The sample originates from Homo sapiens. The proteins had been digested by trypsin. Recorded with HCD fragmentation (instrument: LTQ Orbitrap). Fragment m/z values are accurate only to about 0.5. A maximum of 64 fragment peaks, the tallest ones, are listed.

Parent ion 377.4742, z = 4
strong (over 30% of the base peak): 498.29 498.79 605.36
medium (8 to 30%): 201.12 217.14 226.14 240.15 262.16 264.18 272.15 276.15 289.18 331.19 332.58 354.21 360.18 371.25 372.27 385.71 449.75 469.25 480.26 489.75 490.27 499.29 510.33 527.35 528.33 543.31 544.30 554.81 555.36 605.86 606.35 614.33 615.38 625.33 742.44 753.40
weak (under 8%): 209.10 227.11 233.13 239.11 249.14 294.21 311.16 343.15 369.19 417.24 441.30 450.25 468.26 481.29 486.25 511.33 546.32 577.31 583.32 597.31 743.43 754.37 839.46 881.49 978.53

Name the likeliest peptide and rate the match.
VTPTLPKQDRPVR - 99%

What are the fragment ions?
498.29,y8^2
605.36,y10^2
554.81,y9^2
371.25,y3
527.35,y4
264.18,y4^2
449.75,y7^2
625.33,y5-17
201.12,b2
354.21,y3-17
385.71,y6^2
510.33,y4-17
360.18,b7-18^2
528.33,y4 isotope
978.53,y8-17
881.49,y7-17
369.19,b7^2

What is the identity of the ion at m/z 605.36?
m/z 605.36 is identified as y10^2, representing the last 10 residues (TLPKQDRPVR), charge 2+.

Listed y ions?
y3, y4, y6, y7, y8, y9 and y10.